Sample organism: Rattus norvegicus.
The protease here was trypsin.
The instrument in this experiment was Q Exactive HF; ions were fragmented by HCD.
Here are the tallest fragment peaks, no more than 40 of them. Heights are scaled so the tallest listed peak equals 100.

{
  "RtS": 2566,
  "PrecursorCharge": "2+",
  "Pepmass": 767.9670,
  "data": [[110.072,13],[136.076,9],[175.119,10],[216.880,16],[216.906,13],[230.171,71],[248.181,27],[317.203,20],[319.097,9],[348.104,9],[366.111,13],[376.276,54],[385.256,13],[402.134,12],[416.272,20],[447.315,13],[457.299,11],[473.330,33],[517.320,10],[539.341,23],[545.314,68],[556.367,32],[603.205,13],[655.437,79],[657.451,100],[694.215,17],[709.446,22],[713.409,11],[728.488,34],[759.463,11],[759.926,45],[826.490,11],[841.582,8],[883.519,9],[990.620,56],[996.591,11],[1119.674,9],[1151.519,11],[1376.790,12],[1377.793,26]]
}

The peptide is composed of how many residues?
Residues: 10.

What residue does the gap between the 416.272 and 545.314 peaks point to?
Subtraction gives 129.042, which matches the residue mass of glutamate (E) (129.043).

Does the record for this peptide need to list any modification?
Yes, it is modified: a TMT 6/10/11-plex tag on the N-terminus and a TMT 6/10/11-plex tag on K10.

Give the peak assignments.
376.276 [y1 +K[+229.1629]] | 539.341 [y2 +Y] | 709.446 [y4 +GI] | 990.620 [y7 +PAL] | 1119.674 [y8 +E] | 317.203 [b1 +[+229.1629]-S] | 416.272 [b2 +V] | 545.314 [b3 +E] | 713.409 [b5 +PA] | 826.490 [b6 +L] | 883.519 [b7 +G] | 996.591 [b8 +I] | 517.320 [a3] | 136.076 [imm(Y)] | 230.171 [whole tag]

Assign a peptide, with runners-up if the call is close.
- [+229.1629]-SVEPALGIYK[+229.1629]: 0.99

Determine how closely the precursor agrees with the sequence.
The m/z calculates to 767.9659, so the error is +1.4 ppm.